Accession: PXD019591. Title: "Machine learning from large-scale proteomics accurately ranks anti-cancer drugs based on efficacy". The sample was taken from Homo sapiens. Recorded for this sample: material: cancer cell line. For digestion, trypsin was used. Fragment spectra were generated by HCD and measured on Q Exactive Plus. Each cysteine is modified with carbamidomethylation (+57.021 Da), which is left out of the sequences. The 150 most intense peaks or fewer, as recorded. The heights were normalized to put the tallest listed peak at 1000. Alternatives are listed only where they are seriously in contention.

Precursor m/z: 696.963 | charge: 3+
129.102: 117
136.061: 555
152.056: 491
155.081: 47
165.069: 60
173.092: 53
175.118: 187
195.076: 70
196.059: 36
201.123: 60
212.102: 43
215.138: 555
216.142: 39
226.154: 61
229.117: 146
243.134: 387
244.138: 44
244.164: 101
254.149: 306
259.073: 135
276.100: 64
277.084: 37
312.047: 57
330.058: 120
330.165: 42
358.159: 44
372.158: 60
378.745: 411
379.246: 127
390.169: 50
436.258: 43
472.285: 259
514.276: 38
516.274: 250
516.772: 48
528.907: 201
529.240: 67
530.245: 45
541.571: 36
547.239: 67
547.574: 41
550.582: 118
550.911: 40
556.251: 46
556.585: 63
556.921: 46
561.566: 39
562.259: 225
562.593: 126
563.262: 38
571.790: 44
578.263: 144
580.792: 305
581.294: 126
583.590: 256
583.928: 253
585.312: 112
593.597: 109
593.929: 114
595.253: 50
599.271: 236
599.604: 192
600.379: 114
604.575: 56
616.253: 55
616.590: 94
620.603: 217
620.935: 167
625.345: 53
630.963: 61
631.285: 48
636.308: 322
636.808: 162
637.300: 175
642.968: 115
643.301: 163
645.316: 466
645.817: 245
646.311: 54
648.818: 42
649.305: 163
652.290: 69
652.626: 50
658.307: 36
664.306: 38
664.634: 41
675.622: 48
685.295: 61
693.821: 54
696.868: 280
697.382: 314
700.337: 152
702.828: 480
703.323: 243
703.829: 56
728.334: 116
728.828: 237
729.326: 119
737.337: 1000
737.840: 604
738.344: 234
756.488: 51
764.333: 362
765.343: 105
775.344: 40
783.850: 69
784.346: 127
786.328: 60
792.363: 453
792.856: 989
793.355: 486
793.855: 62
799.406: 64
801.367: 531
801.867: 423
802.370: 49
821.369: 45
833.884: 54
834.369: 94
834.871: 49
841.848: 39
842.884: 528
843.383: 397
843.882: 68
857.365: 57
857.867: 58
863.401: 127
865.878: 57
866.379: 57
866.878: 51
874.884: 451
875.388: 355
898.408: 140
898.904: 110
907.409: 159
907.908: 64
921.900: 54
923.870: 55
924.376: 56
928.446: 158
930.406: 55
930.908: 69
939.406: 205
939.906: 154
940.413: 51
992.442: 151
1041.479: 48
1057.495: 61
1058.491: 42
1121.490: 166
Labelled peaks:
  175.118 y1 +R
  472.285 y4 +PLS
  600.379 y5 +K
  756.488 y6 +R
  378.745 y6^2+
  436.258 y7^2+ +D
  516.274 y8^2+ +C
  580.792 y9^2+ +E
  645.316 y10^2+ +E
  702.828 y11^2+ +D
  786.328 y12^2+ +S[Phospho]
  923.870 y14^2+ +M[Oxidation]Q
  616.253 y14^3+
  243.134 b2 +LE
  390.169 b3 +M[Oxidation]
  244.138 y2-H2O
  571.790 y9-H2O^2+
  636.308 y10-H2O^2+
  693.821 y11-H2O^2+
  737.337 y12-H3PO4^2+
  801.367 y13-H3PO4^2+
  841.848 y13-NH3^2+
  874.884 y14-H3PO4^2+
  939.406 y15-H3PO4^2+
  372.158 b3-H2O
  215.138 a2
  664.306 precursor-H3PO4^3+
  216.142 a2 isotope
  379.246 y6^2+ isotope
  516.772 y8^2+ isotope
  581.294 y9^2+ isotope
  616.590 y14^3+ isotope
  636.808 y10-H2O^2+ isotope
  645.817 y10^2+ isotope
  703.323 y11^2+ isotope
  703.829 y11^2+ 2nd isotope
  737.840 y12-H3PO4^2+ isotope
  738.344 y12-H3PO4^2+ 2nd isotope
  801.867 y13-H3PO4^2+ isotope
  802.370 y13-H3PO4^2+ 2nd isotope
  875.388 y14-H3PO4^2+ isotope
  924.376 y14^2+ isotope
  939.906 y15-H3PO4^2+ isotope
  940.413 y15-H3PO4^2+ 2nd isotope
Possible sequences: {"LEM[Oxidation]QS[Phospho]DEECDRKPLSR": "99%"}
Elemental formula: C79H134N25O35PS2
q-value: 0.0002
Species: Homo sapiens
Measured neutral mass: 2087.867 Da
Order taken from the database: L1-E2, P13-S15